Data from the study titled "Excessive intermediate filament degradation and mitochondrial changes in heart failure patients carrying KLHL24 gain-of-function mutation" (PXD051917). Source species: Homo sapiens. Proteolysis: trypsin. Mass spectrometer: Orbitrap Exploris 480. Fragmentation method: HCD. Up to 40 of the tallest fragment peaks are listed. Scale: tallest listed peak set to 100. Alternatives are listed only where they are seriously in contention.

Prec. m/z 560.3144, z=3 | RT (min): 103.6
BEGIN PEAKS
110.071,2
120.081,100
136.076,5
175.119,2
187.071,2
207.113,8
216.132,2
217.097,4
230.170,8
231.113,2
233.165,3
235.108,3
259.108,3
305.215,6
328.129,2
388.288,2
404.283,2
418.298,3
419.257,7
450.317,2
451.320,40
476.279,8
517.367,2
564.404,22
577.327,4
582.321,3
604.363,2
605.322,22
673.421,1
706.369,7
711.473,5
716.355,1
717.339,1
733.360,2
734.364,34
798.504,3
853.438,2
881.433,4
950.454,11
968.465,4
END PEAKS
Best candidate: (tmtpro)-NGEEFSFLK(tmtpro)
Confidence in the match: high, 99%
Also possible: -
PTMs: a TMTpro tag on the N-terminus and a TMTpro tag on K9 | Calculated monoisotopic mass: 1677.9223 Da | Precursor error: -0.6 ppm | Matched intensity: 87% | Bond coverage: 8 of 8 | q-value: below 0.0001 | Taxon: Homo sapiens | Residues whose order the peaks leave open: none
Peak assignments:
mz,ion
120.081,imm. F
187.071,int(GE)
207.113,int(FS-CO)
217.097,int(FS-H2O)
235.108,int(FS)
305.215,whole tag
419.257,b1
451.320,y1
476.279,b2
564.404,y2
577.327,a3
605.322,b3
706.369,a4
711.473,y3
716.355,b4-H2O
717.339,b4-NH3
734.364,b4
798.504,y4
853.438,a5
881.433,b5
950.454,b6-H2O
968.465,b6